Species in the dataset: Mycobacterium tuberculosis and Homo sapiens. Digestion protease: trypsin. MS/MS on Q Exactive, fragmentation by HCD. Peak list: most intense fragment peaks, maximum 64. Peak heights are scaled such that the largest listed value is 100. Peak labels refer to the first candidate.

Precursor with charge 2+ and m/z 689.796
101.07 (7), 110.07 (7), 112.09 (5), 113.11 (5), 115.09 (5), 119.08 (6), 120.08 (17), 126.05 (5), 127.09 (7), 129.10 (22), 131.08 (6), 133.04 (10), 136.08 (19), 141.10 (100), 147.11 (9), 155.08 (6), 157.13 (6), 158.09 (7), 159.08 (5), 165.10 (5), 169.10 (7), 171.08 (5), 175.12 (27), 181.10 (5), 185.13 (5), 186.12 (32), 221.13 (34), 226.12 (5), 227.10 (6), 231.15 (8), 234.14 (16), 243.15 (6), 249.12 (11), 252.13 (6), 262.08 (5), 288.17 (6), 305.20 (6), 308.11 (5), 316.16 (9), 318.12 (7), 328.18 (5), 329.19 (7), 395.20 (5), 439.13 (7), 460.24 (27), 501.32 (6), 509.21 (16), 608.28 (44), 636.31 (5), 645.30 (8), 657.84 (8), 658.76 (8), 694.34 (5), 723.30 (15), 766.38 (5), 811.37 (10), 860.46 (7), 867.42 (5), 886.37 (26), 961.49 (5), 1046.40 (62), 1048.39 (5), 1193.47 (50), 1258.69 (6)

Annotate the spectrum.
y1 +R = 175.12; y4 +SSC(cam) = 509.21; y5 +V = 608.28; y6 +D = 723.30; y7 +Y = 886.37; y8 +C(cam) = 1046.40; y9 +F = 1193.47; b1 +(cam)-K = 186.12; y1-NH3 = 158.09; y2-NH3 = 318.12; b2-NH3 = 316.16; a2 = 305.20; internal FC(cam) = 308.11; internal C(cam)YD = 439.13; imm. R-NH3 = 112.09; imm. F = 120.08; imm. C(cam) = 133.04; imm. Y = 136.08

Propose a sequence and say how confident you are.
(cam)-KFC(cam)YDVSSC(cam)R (0.85); K(cam)FC(cam)YDVSSC(cam)R (0.05)

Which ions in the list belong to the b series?
b1.